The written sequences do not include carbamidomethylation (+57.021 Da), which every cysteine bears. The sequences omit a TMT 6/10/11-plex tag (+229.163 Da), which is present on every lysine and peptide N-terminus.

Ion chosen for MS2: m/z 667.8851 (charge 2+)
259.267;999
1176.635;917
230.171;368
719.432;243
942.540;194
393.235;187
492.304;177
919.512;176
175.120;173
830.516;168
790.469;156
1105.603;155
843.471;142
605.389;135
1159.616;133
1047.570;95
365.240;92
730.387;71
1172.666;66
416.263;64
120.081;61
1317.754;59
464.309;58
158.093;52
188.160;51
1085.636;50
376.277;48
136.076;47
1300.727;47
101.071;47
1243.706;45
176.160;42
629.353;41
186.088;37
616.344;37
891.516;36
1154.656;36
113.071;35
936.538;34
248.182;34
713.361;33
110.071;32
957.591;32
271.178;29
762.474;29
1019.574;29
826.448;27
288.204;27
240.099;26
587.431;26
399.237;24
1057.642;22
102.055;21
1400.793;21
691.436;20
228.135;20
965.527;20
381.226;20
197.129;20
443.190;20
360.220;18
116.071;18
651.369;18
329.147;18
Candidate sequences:
#1 YVLNAEQIR - 0.99
Modified residues: only the fixed ones; Elemental formula: C57[13C]4H100N15[15N]O17; Monoisotopic mass: 1333.7557 Da; Explained intensity: 46%; Cleavages seen: 8 of 8; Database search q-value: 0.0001; Protein: Glycine--tRNA ligase beta subunit (glyS, P54381); Species: Bacillus subtilis; Neutral mass: 1333.756 Da; Stretches of unproven order: none
Fragment ions:
259.267;999 "none"
1176.635;917 "none"
230.171;368 "tag ion"
719.432;243 "b4"
942.540;194 "y8"
393.235;187 "b1"
492.304;177 "b2"
919.512;176 "b6"
175.120;173 "y1"
830.516;168 "none"
790.469;156 "b5"
1105.603;155 "none"
843.471;142 "y7"
605.389;135 "b3"
1159.616;133 "none"
1047.570;95 "b7"
365.240;92 "a1"
730.387;71 "y6"
1172.666;66 "none"
416.263;64 "y3"
120.081;61 "none"
1317.754;59 "none"
464.309;58 "a2"
158.093;52 "y1-NH3"
188.160;51 "none"
1085.636;50 "none"
376.277;48 "none"
136.076;47 "immonium Y"
1300.727;47 "none"
101.071;47 "immonium Q"
1243.706;45 "none"
176.160;42 "none"
629.353;41 "none"
186.088;37 "none"
616.344;37 "y5"
891.516;36 "a6"
1154.656;36 "none"
113.071;35 "none"
936.538;34 "none"
248.182;34 "none"
713.361;33 "y6-NH3"
110.071;32 "none"
957.591;32 "none"
271.178;29 "y2-NH3"
762.474;29 "a5"
1019.574;29 "a7"
826.448;27 "y7-NH3"
288.204;27 "y2"
240.099;26 "none"
587.431;26 "none"
399.237;24 "y3-NH3"
1057.642;22 "none"
102.055;21 "immonium E"
1400.793;21 "none"
691.436;20 "a4"
228.135;20 "none"
965.527;20 "none"
381.226;20 "none"
197.129;20 "none"
443.190;20 "int. NAEQ"
360.220;18 "none"
116.071;18 "none"
651.369;18 "none"
329.147;18 "int. AEQ"

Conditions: Organism: Bacillus subtilis PY79. Sample details: strain: PY79; material: mature spores; extract: high pH reversed-phase peptide fraction; fraction: 3. Protease used: trypsin. Mass spectrometer: Orbitrap Fusion.